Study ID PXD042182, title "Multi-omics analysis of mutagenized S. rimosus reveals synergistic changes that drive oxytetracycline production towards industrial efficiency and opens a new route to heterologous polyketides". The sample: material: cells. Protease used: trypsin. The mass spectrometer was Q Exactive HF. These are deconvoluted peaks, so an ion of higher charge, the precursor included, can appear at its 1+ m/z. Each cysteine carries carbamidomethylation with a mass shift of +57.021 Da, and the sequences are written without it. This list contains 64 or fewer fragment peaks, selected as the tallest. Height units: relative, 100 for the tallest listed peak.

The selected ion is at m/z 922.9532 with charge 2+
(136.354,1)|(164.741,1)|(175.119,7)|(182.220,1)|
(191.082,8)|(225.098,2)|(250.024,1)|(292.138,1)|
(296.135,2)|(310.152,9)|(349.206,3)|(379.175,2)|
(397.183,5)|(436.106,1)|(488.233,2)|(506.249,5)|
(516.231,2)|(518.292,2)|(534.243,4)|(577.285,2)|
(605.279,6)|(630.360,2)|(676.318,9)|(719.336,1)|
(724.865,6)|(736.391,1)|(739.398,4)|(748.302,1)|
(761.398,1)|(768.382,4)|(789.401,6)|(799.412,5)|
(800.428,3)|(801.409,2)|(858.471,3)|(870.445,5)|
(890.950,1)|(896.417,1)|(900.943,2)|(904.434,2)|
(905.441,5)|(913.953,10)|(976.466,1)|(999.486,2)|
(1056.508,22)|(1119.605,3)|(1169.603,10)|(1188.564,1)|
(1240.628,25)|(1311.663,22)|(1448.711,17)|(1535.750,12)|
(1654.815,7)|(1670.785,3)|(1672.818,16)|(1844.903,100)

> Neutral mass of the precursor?
M = (m/z − 1.00728) × 2 = 1843.892 Da.

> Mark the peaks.
y1 +R = 175.119 | y4 +TLE = 518.292 | y7 +GHS = 799.412 | y8 +A = 870.445 | y9 +E = 999.486 | y10 +G = 1056.508 | y11 +L = 1169.603 | y12 +A = 1240.628 | y13 +A = 1311.663 | y14 +H = 1448.711 | y14 2+ = 724.865 | y15 +S = 1535.750 | y15 2+ = 768.382 | y16 +H = 1672.818 | b3 +TAH = 310.152 | b4 +S = 397.183 | b5 +H = 534.243 | b6 +A = 605.279 | b7 +A = 676.318 | b8 +L = 789.401 | b10 2+ +GE = 488.233 | b17 = 1670.785 | y16-H2O = 1654.815 | b3-H2O = 292.138 | b4-H2O = 379.175 | b5-H2O = 516.231 | a5 = 506.249 | a6 = 577.285 | p-H2O 2+ = 913.953 | p = 1844.903 | HS internal = 225.098 | AHS internal = 296.135

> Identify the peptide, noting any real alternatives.
  TAHSHAALGEAGHSTLER (very strong)

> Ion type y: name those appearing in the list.
y1, y4, y7, y8, y9, y10, y11, y12, y13, y14, y15 and y16.